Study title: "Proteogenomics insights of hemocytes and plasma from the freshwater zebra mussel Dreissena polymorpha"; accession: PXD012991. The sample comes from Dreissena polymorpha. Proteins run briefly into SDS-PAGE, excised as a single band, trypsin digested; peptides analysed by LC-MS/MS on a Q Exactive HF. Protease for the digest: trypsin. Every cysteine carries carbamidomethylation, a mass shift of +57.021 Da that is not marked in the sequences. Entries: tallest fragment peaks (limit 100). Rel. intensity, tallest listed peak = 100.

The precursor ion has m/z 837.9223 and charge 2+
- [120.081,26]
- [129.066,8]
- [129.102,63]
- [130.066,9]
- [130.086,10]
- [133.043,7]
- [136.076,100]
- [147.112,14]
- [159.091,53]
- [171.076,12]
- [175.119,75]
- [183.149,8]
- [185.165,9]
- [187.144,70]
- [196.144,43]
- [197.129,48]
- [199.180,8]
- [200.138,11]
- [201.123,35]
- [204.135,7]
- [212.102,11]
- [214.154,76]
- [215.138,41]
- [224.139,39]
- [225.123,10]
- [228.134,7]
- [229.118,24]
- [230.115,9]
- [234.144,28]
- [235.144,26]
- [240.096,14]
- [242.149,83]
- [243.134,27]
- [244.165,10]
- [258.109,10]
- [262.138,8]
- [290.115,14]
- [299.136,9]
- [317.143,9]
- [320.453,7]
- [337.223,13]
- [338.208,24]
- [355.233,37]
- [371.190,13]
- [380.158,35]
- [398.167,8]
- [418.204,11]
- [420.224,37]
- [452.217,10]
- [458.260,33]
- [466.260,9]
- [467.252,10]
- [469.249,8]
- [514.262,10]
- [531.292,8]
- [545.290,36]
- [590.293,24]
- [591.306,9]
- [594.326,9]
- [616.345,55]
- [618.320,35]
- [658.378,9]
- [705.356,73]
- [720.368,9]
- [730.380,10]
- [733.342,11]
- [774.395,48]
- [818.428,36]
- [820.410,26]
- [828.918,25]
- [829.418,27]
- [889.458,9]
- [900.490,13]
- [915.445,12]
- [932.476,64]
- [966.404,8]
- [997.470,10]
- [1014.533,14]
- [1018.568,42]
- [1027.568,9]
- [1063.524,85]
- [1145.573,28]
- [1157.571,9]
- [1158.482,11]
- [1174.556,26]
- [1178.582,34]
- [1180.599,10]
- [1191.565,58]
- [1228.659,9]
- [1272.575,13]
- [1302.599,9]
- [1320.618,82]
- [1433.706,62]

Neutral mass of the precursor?
1673.830 Da [(m/z − 1.00728) × 2].

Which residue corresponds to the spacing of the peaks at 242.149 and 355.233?
It works out to 113.084, which fits leucine or isoleucine (L/I) (residue mass 113.084).

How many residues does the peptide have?
Its length is 14 residues.

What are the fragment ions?
175.12,y(1)+
200.14,NL-CO internal
201.12,LS internal
214.15,a(2)+
215.14,IE-CO internal
224.14,b(2)-H2O+
225.12,b(2)-NH3+
228.13,NL internal
230.12,EQ-CO internal
240.10,EQ-H2O internal
242.15,b(2)+
243.13,IE internal
258.11,EQ internal
337.22,b(3)-H2O+
338.21,b(3)-NH3+
355.23,b(3)+
371.19,IEQ internal
418.20,y(3)+
466.26,b(4)-H2O+
467.25,b(4)-NH3+
514.26,y(4)-NH3+
531.29,y(4)+
594.33,b(5)-H2O+
618.32,y(5)+
705.36,y(6)+
818.43,y(7)+
828.92,prec-H2O++
829.42,prec-NH3++
915.45,y(8)-NH3+
932.48,y(8)+
1063.52,y(9)+
1174.56,y(10)-NH3+
1191.57,y(10)+
1302.60,y(11)-H2O+
1320.62,y(11)+
1433.71,y(12)+

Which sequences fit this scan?
  QLIEQMNLSSIQDR (0.90)

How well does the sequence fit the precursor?
Error -6.3 ppm vs. calculated m/z 837.9276.

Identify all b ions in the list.
b2 and b3.

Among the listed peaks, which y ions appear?
y1, y3, y4, y5, y6, y7, y8, y9, y10, y11 and y12.